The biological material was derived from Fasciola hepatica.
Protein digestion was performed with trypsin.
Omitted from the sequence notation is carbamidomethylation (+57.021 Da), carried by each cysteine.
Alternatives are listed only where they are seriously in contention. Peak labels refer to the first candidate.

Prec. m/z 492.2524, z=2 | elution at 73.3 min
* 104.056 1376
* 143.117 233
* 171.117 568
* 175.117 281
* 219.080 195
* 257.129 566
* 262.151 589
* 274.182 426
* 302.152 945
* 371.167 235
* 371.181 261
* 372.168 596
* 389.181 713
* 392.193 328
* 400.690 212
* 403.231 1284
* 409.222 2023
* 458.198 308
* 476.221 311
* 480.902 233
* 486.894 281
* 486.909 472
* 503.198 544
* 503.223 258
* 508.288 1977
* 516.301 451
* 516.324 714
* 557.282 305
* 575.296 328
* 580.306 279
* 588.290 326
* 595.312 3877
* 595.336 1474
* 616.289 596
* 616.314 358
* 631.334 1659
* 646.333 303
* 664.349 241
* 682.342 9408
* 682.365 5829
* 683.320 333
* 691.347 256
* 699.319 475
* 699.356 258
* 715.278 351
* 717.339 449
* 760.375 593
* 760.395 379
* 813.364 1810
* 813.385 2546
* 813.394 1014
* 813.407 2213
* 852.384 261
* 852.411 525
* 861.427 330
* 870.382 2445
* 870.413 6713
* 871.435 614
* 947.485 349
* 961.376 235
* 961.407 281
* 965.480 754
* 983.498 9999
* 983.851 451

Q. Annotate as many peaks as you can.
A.
  175.12 y1+ +R
  262.15 y2+ +S
  409.22 y3+ +F
  508.29 y4+ +V
  595.31 y5+ +S
  682.34 y6+ +S
  813.39 y7+ +M
  870.41 y8+ +G
  302.15 b3+ +LGM
  389.18 b4+ +S
  476.22 b5+ +S
  575.30 b6+ +V
  392.19 y3-NH3+
  664.35 y6-H2O+
  852.41 y8-H2O+
  371.18 b4-H2O+
  458.20 b5-H2O+
  557.28 b6-H2O+
  143.12 a2+
  983.50 precursor+
  219.08 MS internal

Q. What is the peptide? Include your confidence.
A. LGMSSVFSR
ID confidence: secure, 99%
Not ruled out: nothing close

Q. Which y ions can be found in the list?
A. y1, y2, y3, y4, y5, y6, y7 and y8.

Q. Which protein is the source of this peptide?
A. Serine protease inhibitor 2 (Srp2, A0A7G3T1A9), residues 292 to 300; number of other genes with the same peptide: 2.

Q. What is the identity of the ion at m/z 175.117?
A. Peak at m/z 175.117, assigned y1+: the last residue (R), charge 1+.

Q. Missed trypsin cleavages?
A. None.